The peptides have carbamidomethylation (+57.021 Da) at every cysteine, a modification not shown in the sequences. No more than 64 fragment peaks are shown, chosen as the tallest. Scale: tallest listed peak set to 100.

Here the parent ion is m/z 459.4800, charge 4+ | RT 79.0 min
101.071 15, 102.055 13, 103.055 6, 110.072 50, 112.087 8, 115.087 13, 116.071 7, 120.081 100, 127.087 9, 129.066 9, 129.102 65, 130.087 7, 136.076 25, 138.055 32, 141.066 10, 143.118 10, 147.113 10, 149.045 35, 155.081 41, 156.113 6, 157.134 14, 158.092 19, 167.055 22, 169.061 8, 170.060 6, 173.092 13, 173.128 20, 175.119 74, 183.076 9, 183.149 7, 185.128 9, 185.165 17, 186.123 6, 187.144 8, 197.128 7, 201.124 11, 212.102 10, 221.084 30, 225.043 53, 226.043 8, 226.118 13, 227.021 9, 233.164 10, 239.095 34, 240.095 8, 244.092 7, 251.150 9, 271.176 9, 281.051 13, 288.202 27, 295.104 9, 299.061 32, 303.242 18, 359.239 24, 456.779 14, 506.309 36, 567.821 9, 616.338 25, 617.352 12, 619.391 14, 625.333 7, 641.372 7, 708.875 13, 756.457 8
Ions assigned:
mz,ion
175.119,y1 +R
288.202,y2 +L
359.239,y3 +A
506.309,y4 +F
619.391,y5 +L
756.457,y6 +H
456.779,y7++ +R
616.338,y10++ +GFD
708.875,y12++ +GQ
158.092,y1-NH3
271.176,y2-NH3
183.076,b2-H2O
102.055,a1
173.092,a2
101.071,immonium Q
110.072,immonium H
112.087,immonium R-NH3
120.081,immonium F
Potential peptides:
#1 EAAM[Oxidation]GQGFDRHLFALR (confidence 0.99)
Molecular formula: C80H123N25O23S; Matched intensity: 40%; Neutral mass: 1833.891 Da; Residues the ladder does not order: E1-M4, G5-Q6, G7-D9

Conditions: The sample was obtained from Homo sapiens. Experimental condition: strain: HUVEC (primary human umbilical vein endothelial cells); material: endothelial cells; extract: cytoplasmic protein fraction; treatment: untreated control; method: Q Exactive, data-dependent acquisition, label-free. Peptides were produced with trypsin as the protease. Fragmentation = HCD.